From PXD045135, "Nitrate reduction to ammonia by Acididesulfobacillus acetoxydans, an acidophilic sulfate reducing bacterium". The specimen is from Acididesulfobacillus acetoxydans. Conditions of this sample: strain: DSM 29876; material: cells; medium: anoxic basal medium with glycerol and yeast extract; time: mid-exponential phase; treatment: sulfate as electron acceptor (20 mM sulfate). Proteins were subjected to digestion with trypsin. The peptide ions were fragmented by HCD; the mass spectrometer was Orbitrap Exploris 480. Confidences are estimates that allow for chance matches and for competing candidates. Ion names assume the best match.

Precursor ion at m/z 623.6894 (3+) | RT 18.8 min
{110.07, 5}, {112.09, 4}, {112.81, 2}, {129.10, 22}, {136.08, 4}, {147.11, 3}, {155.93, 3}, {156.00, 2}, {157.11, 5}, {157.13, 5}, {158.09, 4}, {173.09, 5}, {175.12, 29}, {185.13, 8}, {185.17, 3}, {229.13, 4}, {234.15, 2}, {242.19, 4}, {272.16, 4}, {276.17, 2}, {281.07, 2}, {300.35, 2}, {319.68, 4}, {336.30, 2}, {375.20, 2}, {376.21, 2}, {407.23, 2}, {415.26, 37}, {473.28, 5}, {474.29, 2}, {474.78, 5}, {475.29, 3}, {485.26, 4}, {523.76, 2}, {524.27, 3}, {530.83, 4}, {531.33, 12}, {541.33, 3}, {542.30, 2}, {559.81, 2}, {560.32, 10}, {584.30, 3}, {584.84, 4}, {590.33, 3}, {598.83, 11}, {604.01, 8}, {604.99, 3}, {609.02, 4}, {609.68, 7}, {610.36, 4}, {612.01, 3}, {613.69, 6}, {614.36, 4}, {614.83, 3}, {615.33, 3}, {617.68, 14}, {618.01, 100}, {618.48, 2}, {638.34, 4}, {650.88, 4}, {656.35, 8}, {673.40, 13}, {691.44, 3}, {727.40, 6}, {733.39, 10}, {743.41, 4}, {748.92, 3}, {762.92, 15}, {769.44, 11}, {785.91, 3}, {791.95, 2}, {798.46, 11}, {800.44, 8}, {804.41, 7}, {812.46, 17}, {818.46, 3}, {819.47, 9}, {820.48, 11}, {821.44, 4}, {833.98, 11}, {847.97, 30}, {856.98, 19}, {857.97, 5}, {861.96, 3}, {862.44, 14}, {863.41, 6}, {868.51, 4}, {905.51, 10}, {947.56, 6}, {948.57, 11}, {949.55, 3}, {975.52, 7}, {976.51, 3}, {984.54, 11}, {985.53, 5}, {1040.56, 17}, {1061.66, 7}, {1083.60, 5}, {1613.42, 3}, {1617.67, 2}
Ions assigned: prec-NH3+++ 618.01; y8++ 415.26; b17++ 847.97; y1 175.12; y17++ 856.98; b16++ 812.46; b10 1040.56; b15++ 762.92; prec-H2O+++ 617.68; y7 673.40; b7 769.44; b11++ 598.83; y6 560.32; b6 656.35; y16++ 800.44; b14++ 727.40; y1-H2O 157.11; y11-NH3 1083.60; y5 473.28; y13++ 650.88; y15++ 743.41; b6-H2O++ 319.68; imm R-NH3 112.09; y2-NH3 229.13; b6-H2O 638.34; b8 868.51; y1-NH3 158.09; b7-H2O++ 376.21
Call: RLNGQSLVGDRLSGAVAR, confident
Mass error: +6.6 ppm
Cleavages seen: 15 of 17
From protein: L-serine dehydratase (DEACI_0848, A0A8S0VY86)
Residues: 78-95